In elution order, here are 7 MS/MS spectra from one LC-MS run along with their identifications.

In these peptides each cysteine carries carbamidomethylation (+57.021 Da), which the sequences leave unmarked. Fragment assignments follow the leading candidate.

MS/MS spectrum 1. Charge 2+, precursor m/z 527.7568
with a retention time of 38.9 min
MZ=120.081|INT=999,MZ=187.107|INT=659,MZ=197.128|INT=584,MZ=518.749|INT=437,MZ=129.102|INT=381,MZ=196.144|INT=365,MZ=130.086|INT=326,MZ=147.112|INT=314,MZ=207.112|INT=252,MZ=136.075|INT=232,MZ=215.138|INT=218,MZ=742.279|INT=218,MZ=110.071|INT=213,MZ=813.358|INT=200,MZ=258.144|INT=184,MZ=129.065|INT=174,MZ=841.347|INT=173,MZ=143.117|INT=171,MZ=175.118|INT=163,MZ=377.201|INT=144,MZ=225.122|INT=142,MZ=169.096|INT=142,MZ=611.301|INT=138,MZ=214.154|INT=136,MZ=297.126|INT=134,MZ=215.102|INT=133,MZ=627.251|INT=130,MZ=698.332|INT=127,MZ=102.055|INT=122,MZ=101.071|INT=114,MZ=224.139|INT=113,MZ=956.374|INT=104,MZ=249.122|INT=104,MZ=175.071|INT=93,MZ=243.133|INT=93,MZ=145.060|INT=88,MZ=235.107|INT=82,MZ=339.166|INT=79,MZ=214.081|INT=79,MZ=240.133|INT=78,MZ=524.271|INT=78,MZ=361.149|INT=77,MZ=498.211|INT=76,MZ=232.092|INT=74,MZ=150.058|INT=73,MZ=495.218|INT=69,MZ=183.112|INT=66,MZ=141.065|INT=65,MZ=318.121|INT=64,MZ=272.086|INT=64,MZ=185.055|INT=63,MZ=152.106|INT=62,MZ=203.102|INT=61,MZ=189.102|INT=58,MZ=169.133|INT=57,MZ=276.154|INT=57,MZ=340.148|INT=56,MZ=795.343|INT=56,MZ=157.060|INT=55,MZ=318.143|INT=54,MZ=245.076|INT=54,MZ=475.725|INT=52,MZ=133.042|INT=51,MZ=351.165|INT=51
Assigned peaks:
* 147.112 = y_1
* 276.154 = y_2
* 377.201 = y_3
* 524.271 = y_4
* 611.301 = y_5
* 698.332 = y_6
* 813.358 = y_7
* 129.102 = y_1-H2O
* 130.086 = y_1-NH3
* 258.144 = y_2-H2O
* 795.343 = y_7-H2O
* 224.139 = b_2-H2O
* 225.122 = b_2-NH3
* 339.166 = b_3-H2O
* 340.148 = b_3-NH3
* 101.071 = a_1
* 214.154 = a_2
* 518.749 = prec-H2O^2+
* 102.055 = imm(E)
* 120.081 = imm(F)
Suggested sequence: QLDSSFTEK (prob. 99%)
Mass error: +1.1 ppm; Explained intensity: 41%; Measured neutral mass: 1053.499 Da
Looks chimeric with: VDVDEYCR (2+, m/z 528.23): y_1 175.118, b_2 215.102, y_3 498.211, y_4 627.251, y_5 742.279, y_6 841.347, y_7 956.374

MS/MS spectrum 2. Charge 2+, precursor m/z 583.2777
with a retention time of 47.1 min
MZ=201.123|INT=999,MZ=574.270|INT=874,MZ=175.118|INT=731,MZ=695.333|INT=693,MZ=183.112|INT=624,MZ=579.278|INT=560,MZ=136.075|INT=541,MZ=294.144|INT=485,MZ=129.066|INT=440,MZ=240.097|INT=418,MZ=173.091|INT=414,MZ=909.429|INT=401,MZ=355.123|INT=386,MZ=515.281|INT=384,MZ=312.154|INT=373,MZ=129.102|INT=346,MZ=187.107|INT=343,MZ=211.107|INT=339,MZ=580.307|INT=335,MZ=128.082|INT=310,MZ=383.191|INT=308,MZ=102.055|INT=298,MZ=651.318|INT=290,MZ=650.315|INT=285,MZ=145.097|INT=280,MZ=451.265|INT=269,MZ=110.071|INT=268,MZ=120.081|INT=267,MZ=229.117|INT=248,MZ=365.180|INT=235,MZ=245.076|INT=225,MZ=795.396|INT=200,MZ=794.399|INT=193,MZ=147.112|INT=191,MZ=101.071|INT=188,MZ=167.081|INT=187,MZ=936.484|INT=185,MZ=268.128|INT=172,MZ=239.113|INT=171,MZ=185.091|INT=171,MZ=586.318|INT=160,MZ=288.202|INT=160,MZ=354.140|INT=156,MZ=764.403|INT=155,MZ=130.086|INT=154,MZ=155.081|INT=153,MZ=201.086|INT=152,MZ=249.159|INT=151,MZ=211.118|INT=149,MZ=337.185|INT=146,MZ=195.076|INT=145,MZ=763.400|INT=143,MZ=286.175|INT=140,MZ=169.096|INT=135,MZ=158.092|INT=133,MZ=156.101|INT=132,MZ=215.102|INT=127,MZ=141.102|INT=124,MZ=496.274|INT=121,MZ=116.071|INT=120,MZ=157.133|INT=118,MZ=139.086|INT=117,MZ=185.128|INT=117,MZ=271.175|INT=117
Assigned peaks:
* 175.118 = y_1
* 288.202 = y_2
* 451.265 = y_3
* 580.307 = y_4
* 695.333 = y_5
* 794.399 = y_6
* 909.429 = y_7
* 158.092 = y_1-NH3
* 271.175 = y_2-NH3
* 239.113 = b_2-H2O
* 240.097 = b_2-NH3
* 354.140 = b_3-H2O
* 355.123 = b_3-NH3
* 101.071 = a_1
* 574.270 = prec-H2O^2+
* 102.055 = imm(E)
* 136.075 = imm(Y)
* 795.396 = y_6 isotope
Suggested sequence: QQDVDEYIR (prob. 99%)
Mass error: -0.2 ppm; Explained intensity: 35%; Measured neutral mass: 1164.541 Da

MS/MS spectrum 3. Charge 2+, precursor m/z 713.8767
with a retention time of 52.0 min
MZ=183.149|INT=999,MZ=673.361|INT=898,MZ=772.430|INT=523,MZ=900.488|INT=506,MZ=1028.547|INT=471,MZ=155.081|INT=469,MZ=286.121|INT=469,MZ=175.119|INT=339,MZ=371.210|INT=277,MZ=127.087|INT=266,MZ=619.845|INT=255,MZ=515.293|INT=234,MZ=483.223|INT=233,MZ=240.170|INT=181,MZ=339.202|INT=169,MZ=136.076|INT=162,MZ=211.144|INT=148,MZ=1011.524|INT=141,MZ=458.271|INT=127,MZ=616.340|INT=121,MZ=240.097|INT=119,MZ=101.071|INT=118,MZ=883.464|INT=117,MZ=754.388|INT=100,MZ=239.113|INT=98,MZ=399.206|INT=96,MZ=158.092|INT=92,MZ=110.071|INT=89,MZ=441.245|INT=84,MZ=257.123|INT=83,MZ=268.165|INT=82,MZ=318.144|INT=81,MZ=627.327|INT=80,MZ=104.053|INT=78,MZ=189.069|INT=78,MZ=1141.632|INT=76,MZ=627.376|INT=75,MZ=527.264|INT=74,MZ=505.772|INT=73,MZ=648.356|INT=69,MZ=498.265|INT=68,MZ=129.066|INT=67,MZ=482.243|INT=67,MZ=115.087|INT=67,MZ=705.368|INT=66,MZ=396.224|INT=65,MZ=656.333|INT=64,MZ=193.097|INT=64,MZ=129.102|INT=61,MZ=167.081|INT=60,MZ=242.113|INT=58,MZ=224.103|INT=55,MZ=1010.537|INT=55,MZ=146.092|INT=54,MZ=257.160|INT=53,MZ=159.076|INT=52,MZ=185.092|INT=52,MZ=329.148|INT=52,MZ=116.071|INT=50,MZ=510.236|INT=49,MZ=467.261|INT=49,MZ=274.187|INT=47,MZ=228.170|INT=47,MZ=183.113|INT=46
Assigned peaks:
* 175.119 = y_1
* 274.187 = y_2
* 458.271 = y_4
* 515.293 = y_5
* 616.340 = y_6
* 673.361 = y_7
* 772.430 = y_8
* 900.488 = y_9
* 1028.547 = y_10
* 1141.632 = y_11
* 619.845 = y_12^2+
* 648.356 = y_13^2+
* 189.069 = b_2
* 286.121 = b_3
* 399.206 = b_4
* 527.264 = b_5
* 754.388 = b_7
* 158.092 = y_1-NH3
* 257.160 = y_2-NH3
* 441.245 = y_4-NH3
* 498.265 = y_5-NH3
* 656.333 = y_7-NH3
* 883.464 = y_9-NH3
* 1010.537 = y_10-H2O
* 1011.524 = y_10-NH3
* 505.772 = y_10-H2O^2+
* 510.236 = b_5-NH3
* 371.210 = a_4
* 705.368 = prec-NH3^2+
* 127.087 = internal-GP-CO
* 155.081 = internal-GP
* 159.076 = internal-GT
* 167.081 = internal-PS-H2O
* 183.149 = internal-PI-CO
* 185.092 = internal-PS
* 211.144 = internal-PI
* 224.103 = internal-GPS-H2O
* 242.113 = internal-GPS
* 257.123 = internal-QQ
* 268.165 = internal-GPI
* 339.202 = internal-PIQ
* 396.224 = internal-GPIQ
* 467.261 = internal-PIQQ
* 101.071 = imm(Q)
* 104.053 = imm(M)
Suggested sequence: MGPIQQVGTGPSVR (prob. 99%)
Mass error: -0.7 ppm; Explained intensity: 83%; Measured neutral mass: 1425.739 Da

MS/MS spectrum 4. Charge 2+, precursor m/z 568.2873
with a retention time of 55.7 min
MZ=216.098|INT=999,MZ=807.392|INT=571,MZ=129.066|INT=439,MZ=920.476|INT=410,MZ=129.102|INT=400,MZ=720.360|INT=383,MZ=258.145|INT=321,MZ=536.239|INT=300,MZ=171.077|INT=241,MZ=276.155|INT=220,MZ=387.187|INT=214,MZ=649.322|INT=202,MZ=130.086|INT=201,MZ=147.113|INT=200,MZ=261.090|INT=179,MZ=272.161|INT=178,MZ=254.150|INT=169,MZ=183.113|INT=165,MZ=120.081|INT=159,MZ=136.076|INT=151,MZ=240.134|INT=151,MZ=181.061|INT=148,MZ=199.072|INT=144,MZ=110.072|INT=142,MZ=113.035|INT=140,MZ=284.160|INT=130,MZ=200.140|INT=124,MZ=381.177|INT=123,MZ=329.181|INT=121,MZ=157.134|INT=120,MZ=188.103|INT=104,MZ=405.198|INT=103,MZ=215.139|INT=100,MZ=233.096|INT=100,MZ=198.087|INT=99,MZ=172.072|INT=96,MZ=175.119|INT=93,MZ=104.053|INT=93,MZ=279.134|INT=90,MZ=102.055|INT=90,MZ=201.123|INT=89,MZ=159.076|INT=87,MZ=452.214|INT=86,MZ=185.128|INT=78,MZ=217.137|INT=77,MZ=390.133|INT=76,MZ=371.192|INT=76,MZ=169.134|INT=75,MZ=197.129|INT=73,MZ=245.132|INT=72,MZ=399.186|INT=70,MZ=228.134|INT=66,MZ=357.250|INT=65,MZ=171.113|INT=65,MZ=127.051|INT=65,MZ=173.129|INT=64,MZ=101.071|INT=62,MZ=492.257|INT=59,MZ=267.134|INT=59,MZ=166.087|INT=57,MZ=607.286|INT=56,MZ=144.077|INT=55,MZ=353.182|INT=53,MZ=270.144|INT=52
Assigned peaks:
* 147.113 = y_1
* 276.155 = y_2
* 405.198 = y_3
* 536.239 = y_4
* 649.322 = y_5
* 720.360 = y_6
* 807.392 = y_7
* 920.476 = y_8
* 216.098 = b_2
* 329.181 = b_3
* 129.102 = y_1-H2O
* 130.086 = y_1-NH3
* 258.145 = y_2-H2O
* 387.187 = y_3-H2O
* 198.087 = b_2-H2O
* 199.072 = b_2-NH3
* 399.186 = b_4-NH3
* 188.103 = a_2
* 157.134 = internal-AI-CO
* 159.076 = internal-SA
* 173.129 = internal-LS-CO
* 183.113 = internal-LS-H2O
* 185.128 = internal-AI
* 200.140 = internal-NL-CO
* 201.123 = internal-LS
* 217.137 = internal-IM-CO
* 228.134 = internal-NL
* 233.096 = internal-ME-CO
* 245.132 = internal-IM
* 254.150 = internal-LSA-H2O
* 261.090 = internal-ME
* 272.161 = internal-LSA
* 390.133 = internal-MEE
* 102.055 = imm(E)
* 104.053 = imm(M)
Suggested sequence: TNLSAIMEEK (prob. 99%)
Mass error: +0.9 ppm; Explained intensity: 69%; Measured neutral mass: 1134.560 Da

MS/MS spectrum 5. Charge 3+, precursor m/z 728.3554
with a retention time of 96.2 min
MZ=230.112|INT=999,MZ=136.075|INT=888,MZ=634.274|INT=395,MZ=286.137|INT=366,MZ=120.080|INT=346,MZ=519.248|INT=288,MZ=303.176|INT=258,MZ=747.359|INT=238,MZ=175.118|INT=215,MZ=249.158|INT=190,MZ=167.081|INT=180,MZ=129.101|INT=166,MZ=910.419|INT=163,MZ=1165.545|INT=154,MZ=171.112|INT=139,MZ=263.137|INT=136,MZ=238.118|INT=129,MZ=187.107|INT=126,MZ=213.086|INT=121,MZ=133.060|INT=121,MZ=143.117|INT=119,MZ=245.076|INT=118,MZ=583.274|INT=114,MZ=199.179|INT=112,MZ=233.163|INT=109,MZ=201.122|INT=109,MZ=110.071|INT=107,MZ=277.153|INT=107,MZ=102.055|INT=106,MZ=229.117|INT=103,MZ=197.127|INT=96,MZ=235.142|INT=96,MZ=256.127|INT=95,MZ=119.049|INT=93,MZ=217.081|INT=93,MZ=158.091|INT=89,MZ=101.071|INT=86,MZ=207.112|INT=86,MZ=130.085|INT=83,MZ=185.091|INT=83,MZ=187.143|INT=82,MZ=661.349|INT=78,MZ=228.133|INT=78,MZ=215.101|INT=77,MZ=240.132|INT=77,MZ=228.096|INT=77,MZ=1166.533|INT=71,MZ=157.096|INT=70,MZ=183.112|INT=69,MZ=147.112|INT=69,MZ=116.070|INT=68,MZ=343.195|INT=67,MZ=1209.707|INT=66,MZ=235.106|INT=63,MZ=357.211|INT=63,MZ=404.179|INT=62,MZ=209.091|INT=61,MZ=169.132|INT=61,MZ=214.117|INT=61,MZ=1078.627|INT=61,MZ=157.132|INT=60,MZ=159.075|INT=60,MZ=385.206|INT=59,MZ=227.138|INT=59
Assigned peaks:
* 175.118 = y_1
* 303.176 = y_2
* 519.248 = y_4
* 634.274 = y_5
* 747.359 = y_6
* 910.419 = y_7
* 1165.545 = y_10
* 583.274 = y_10^2+
* 171.112 = b_2
* 286.137 = b_3
* 385.206 = b_4
* 661.349 = b_6
* 158.091 = y_1-NH3
* 143.117 = a_2
* 357.211 = a_4
* 238.118 = internal-PSA-H2O
* 256.127 = internal-PSA
* 101.071 = imm(Q)
* 102.055 = imm(E)
* 136.075 = imm(Y)
Suggested sequence: VADVYLIDEPSAYLDSEQR (prob. 99%)
Mass error: +0.6 ppm; Explained intensity: 44%; Measured neutral mass: 2182.044 Da

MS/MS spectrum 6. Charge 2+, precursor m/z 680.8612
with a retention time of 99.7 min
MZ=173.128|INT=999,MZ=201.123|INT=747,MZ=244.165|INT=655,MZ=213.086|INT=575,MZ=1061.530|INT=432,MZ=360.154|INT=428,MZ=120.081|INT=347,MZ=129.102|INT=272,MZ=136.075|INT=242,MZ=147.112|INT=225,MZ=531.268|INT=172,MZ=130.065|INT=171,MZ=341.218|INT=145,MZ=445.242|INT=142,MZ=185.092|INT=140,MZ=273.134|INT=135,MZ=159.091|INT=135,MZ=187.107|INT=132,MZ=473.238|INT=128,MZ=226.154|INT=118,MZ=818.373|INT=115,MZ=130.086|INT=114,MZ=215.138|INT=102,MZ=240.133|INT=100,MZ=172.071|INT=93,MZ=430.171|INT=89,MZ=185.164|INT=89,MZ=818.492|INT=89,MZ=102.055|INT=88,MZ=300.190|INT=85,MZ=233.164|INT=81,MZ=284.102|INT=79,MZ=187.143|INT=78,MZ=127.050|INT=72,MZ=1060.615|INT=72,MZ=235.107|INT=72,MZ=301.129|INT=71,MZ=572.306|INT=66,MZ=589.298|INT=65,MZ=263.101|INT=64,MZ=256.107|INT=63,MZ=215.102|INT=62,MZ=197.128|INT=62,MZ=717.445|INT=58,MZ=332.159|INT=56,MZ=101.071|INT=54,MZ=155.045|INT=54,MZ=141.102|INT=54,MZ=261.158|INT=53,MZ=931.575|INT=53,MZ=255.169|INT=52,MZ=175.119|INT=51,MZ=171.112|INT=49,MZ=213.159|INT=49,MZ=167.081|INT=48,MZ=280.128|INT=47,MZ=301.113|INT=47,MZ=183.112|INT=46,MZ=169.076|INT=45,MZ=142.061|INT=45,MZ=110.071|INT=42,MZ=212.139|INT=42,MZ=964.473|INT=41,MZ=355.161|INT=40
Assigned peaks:
* 147.112 = y_1
* 244.165 = y_2
* 589.298 = y_5
* 964.473 = y_8
* 1061.530 = y_9
* 531.268 = y_9^2+
* 201.123 = b_2
* 300.190 = b_3
* 129.102 = y_1-H2O
* 130.086 = y_1-NH3
* 226.154 = y_2-H2O
* 183.112 = b_2-H2O
* 173.128 = a_2
* 185.092 = internal-PD-CO
* 185.164 = internal-LV-CO
* 197.128 = internal-VP
* 213.086 = internal-PD
* 213.159 = internal-LV
* 233.164 = internal-FI-CO
* 235.107 = internal-DF-CO
* 261.158 = internal-FI
* 263.101 = internal-DF
* 360.154 = internal-PDF
* 473.238 = internal-PDFI
* 572.306 = internal-PDFIV
* 120.081 = imm(F)
Suggested sequence: SLVPDFIVMDPK (prob. 99%)
Mass error: -2.2 ppm; Explained intensity: 66%; Measured neutral mass: 1359.708 Da

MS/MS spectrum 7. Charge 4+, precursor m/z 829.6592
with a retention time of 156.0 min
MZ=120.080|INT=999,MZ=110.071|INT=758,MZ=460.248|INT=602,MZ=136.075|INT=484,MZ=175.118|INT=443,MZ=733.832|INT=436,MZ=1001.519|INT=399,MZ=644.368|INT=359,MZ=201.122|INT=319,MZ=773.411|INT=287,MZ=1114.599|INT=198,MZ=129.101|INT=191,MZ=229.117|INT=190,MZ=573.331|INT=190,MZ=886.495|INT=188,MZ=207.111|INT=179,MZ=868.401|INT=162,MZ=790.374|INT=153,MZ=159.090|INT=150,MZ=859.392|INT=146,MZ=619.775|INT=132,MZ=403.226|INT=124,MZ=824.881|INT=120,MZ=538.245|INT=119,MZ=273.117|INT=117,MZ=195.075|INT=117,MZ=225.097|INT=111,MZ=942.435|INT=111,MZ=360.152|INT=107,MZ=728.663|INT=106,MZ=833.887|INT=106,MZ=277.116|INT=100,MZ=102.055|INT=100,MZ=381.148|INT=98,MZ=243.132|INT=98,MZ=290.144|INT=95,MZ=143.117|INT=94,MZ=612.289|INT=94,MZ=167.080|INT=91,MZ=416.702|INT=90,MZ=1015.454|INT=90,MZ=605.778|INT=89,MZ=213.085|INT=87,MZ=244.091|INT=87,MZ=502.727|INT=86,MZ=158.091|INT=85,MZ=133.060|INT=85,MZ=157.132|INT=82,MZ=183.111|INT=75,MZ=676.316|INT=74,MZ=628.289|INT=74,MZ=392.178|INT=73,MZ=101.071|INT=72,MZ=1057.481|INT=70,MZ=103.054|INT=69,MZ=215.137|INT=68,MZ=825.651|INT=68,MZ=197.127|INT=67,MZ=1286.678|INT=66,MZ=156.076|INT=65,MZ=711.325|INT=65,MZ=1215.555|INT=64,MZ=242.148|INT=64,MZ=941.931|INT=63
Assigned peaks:
* 175.118 = y_1
* 290.144 = y_2
* 403.226 = y_3
* 460.248 = y_4
* 573.331 = y_5
* 644.368 = y_6
* 773.411 = y_7
* 886.495 = y_8
* 1001.519 = y_9
* 1114.599 = y_10
* 1286.678 = y_12
* 244.091 = b_2
* 381.148 = b_3
* 502.727 = b_10^2+
* 538.245 = b_11^2+
* 619.775 = b_12^2+
* 676.316 = b_13^2+
* 733.832 = b_14^2+
* 790.374 = b_15^2+
* 833.887 = b_16^2+
* 1015.454 = b_19^2+
* 1215.555 = b_23^2+
* 158.091 = y_1-NH3
* 273.117 = y_2-NH3
* 1057.481 = b_11-H2O
* 824.881 = b_16-H2O^2+
* 868.401 = b_17-H2O^2+
* 941.931 = b_18-H2O^2+
* 183.111 = internal-LS-H2O
* 201.122 = internal-LS
* 215.137 = internal-LE-CO
* 225.097 = internal-HS
* 229.117 = internal-LD
* 242.148 = internal-ALG
* 243.132 = internal-LE
* 277.116 = internal-FE
* 392.178 = internal-YLD
* 101.071 = imm(Q)
* 102.055 = imm(E)
* 110.071 = imm(H)
* 120.080 = imm(F)
* 136.075 = imm(Y)
* 942.435 = b_18-H2O^2+ isotope
Suggested sequence: DQHSALAHSGAYLDLSSFETAIDLEALGLDR (prob. 99%)
Mass error: +0.7 ppm; Explained intensity: 80%; Measured neutral mass: 3314.608 Da

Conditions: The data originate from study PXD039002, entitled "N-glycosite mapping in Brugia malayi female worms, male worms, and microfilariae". Taxon: Brugia malayi. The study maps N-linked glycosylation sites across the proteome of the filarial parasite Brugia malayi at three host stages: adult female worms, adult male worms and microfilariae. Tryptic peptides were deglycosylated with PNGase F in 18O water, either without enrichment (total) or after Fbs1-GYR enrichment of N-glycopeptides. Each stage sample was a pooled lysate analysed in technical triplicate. The sample: material: microfilariae; time: microfilariae; treatment: PNGase F deglycosylation in 18O water; extract: total tryptic peptides (no enrichment). Proteins were digested with trypsin. Fragmentation: HCD; instrument: Q Exactive.